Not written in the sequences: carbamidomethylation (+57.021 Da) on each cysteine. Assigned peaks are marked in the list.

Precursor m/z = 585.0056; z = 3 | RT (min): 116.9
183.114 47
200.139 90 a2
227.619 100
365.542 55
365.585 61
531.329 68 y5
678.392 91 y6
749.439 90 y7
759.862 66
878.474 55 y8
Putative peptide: QVPAPVLGLEAFASVVR (90%)
PTMs: none; Precursor mass error: +0.9 ppm; Bond coverage: 4 of 16; Protein match: Thiamine-phosphate synthase (thiE, Q1D282); Location: 144-160; Precursor neutral mass: 1751.995 Da; Order taken from the database: Q1-L9, A13-R17

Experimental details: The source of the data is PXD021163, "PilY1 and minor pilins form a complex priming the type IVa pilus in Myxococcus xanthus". The sample is from Myxococcus xanthus DK 1622. Sample conditions: strain: DK1622 derivative. The sample was digested using trypsin. Note that the instrument was Q Exactive.